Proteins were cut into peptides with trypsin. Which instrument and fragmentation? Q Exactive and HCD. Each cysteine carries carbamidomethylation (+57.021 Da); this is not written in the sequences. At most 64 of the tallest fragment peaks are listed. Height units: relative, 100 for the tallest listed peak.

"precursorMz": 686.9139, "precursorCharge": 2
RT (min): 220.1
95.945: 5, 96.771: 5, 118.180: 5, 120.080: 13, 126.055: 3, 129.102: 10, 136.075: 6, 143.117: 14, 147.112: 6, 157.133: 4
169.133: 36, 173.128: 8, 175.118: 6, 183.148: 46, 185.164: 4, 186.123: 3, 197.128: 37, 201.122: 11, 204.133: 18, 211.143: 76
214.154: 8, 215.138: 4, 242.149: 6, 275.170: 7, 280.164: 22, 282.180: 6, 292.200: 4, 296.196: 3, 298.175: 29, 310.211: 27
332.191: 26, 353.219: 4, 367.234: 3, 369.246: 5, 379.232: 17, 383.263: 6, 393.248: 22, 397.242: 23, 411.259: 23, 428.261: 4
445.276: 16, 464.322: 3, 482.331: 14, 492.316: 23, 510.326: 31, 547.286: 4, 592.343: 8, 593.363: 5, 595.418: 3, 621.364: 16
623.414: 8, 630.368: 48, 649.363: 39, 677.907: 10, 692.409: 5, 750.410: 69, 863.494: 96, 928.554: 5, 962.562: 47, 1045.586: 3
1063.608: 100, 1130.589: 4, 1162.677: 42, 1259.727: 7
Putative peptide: LPVTVLTGFLGAGK (doubtful, 35%) or IPVTVITGFLGAGK (doubtful, 30%) or LPVTVITGFLGAGK (doubtful, 30%)
These differ only by I and L, which have the same mass.
Precursor neutral mass: 1371.813 Da
Annotated peaks for the first candidate:
  120.080 immonium F
  129.102 y1-H2O
  147.112 y1
  169.133 internal PV-CO
  173.128 internal VT-CO
  183.148 a2
  186.123 y2-H2O
  197.128 internal PV
  201.122 internal VT
  204.133 y2
  211.143 b2
  215.138 internal LT
  242.149 internal LGA
  275.170 y3
  280.164 internal PVT-H2O
  292.200 b3-H2O
  298.175 internal PVT
  310.211 b3
  332.191 y4
  383.263 a4
  393.248 b4-H2O
  397.242 internal PVTV
  411.259 b4
  445.276 y5
  482.331 a5
  492.316 b5-H2O
  510.326 b5
  592.343 y6
  595.418 a6
  621.364 y13-H2O++
  623.414 b6
  630.368 y13++
  649.363 y7
  677.907 prec-H2O++
  750.410 y8
  863.494 y9
  928.554 b9
  962.562 y10
  1063.608 y11
  1162.677 y12
  1259.727 y13